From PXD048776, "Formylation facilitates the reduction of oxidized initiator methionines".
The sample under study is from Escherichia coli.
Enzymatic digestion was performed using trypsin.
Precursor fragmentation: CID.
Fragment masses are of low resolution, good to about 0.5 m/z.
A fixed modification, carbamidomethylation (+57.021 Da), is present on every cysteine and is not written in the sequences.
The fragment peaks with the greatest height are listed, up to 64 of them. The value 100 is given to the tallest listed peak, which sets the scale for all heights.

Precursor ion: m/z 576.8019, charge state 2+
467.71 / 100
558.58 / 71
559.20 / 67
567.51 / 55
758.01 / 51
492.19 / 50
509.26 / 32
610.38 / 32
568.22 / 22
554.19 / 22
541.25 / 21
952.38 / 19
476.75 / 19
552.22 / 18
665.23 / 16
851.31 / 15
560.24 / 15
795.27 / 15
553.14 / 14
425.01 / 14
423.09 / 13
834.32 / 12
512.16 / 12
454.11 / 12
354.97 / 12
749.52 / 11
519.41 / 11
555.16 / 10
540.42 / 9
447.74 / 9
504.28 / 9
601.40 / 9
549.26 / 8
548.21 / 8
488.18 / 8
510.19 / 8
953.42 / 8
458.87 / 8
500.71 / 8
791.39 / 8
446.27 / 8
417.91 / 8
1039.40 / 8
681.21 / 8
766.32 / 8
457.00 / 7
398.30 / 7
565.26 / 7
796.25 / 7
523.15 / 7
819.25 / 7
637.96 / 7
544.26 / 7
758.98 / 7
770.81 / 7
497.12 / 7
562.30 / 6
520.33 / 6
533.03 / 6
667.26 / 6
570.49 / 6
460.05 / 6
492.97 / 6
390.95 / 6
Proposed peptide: ISTWLELM[+31.9898]K
Conf.: 90%
Also possible: none in contention
Chemical formula: C52H85N11O16S
Error: -0.3 ppm
Intensity explained: 19%
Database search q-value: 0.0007
Source protein: DNA-binding protein StpA (stpA, P0ACG2)
Location: 58-66
Species: Escherichia coli
Neutral mass: 1151.589 Da
Residues whose order the peaks leave open: L7-K9
Labelled peaks: 423.09 -> y_3+, 476.75 -> y_7++, 488.18 -> b_4+, 552.22 -> y_4+, 567.51 -> prec-H2O++, 665.23 -> y_5+, 834.32 -> y_6-NH3+, 851.31 -> y_6+, 952.38 -> y_7+, 953.42 -> y_7+ iso1, 1039.40 -> y_8+